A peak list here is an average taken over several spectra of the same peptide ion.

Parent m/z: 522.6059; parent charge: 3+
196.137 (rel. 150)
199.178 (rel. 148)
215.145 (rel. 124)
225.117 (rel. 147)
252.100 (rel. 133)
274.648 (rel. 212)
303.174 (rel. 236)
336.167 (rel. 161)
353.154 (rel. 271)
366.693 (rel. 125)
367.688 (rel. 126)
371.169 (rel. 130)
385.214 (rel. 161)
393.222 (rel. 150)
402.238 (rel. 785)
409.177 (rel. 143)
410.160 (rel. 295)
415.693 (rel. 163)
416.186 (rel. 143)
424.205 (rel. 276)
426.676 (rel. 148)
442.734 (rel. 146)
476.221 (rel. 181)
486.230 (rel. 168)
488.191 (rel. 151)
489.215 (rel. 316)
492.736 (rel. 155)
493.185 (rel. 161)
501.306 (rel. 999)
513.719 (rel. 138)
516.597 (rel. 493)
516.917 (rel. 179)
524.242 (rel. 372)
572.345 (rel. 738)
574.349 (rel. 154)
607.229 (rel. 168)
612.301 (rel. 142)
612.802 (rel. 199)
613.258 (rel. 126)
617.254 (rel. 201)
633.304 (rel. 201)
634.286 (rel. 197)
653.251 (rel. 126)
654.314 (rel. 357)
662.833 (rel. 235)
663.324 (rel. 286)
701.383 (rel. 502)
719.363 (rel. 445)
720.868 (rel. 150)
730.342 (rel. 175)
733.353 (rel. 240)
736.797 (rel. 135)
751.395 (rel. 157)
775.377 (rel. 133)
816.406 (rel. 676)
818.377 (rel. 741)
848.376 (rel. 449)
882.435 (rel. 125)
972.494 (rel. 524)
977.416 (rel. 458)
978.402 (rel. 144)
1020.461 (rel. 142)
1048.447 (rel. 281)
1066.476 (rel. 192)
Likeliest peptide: QLTNHGVDEAVVQR [firm, 99%]
Chemical formula: C65H108N22O23; Bonds covered: 9 of 13; Order taken from the database: L2-T3, N4-H5, G6-V7, Q13-R14
Explained peaks: 225.117 is b_2-NH3; 303.174 is y_2; 353.154 is TNH internal; 385.214 is y_3-NH3; 402.238 is y_3; 409.177 is HGVD internal; 424.205 is b_8-H2O^2+; 489.215 is b_9-NH3^2+; 501.306 is y_4; 516.597 is precursor-H2O^3+; 516.917 is precursor-NH3^3+; 524.242 is b_10-H2O^2+; 572.345 is y_5; 612.301 is y_11^2+; 612.802 is y_11^2+ M+1; 633.304 is b_6-H2O; 634.286 is b_6-NH3; 654.314 is y_12-NH3^2+; 701.383 is y_6; 719.363 is y_13^2+; 733.353 is b_7-NH3; 816.406 is y_7; 848.376 is b_8-NH3; 972.494 is y_9; 977.416 is b_9-NH3; 1048.447 is b_10-NH3

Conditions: Sample from Zea mays. How were the ions fragmented? By CID.